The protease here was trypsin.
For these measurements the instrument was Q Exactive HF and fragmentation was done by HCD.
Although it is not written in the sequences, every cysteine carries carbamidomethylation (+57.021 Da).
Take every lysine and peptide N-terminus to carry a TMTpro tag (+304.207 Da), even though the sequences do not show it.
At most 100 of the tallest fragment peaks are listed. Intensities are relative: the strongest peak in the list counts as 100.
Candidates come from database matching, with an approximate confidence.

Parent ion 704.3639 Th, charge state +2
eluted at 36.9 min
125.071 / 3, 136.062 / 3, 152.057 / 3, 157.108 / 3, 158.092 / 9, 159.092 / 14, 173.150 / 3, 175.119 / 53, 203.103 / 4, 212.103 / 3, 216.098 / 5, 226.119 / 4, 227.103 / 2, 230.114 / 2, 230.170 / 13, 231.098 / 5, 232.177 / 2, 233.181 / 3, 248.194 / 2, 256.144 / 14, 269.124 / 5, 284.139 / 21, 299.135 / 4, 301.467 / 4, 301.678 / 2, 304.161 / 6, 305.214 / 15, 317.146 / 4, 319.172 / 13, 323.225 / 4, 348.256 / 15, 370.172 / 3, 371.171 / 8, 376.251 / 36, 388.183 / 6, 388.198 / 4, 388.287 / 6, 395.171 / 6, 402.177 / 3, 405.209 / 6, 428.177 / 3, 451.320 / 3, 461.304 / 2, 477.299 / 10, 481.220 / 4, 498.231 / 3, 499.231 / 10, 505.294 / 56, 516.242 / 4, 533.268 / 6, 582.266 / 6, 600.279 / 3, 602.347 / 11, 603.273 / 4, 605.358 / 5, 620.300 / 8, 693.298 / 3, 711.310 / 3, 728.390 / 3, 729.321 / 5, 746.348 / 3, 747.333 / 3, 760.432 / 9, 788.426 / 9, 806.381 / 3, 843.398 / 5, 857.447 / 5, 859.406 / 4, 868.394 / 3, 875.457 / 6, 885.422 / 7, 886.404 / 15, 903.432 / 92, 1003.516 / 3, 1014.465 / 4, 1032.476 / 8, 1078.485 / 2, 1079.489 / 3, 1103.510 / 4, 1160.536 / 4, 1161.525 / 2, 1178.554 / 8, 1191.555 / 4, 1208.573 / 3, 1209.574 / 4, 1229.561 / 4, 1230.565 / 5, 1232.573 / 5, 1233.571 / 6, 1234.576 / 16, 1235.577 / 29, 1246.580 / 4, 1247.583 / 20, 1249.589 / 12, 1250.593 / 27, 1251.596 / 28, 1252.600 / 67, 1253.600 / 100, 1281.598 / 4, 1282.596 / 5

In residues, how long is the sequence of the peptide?
A total of 9 residues.

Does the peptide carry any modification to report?
No modification to report.

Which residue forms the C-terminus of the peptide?
It is arginine (R).

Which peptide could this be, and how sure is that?
AEPWSQTER, probability 0.99

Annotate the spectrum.
157.11 = y1-H2O; 158.09 = y1-NH3; 159.09 = W immonium; 175.12 = y1; 299.14 = internal SQT-H2O; 304.16 = y2; 305.21 = intact tag; 317.15 = internal SQT; 348.26 = a1; 371.17 = internal PWS; 376.25 = b1; 388.18 = y3-NH3; 402.18 = internal WSQ; 405.21 = y3; 477.30 = a2; 499.23 = internal PWSQ; 505.29 = b2; 516.24 = y4-NH3; 533.27 = y4; 600.28 = internal PWSQT; 602.35 = b3; 603.27 = y5-NH3; 620.30 = y5; 729.32 = internal PWSQTE; 760.43 = a4; 788.43 = b4; 806.38 = y6; 857.45 = b5-H2O; 875.46 = b5; 885.42 = y7-H2O; 886.40 = y7-NH3; 903.43 = y7; 1003.52 = b6; 1014.47 = y8-H2O; 1032.48 = y8

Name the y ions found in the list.
y1, y2, y3, y4, y5, y6, y7 and y8.

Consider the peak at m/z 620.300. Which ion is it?
That's y5 at m/z 620.300, in other words the last 5 residues (SQTER), charge 1+.

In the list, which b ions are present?
b1, b2, b3, b4, b5 and b6.

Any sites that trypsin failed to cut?
Missed sites: 0.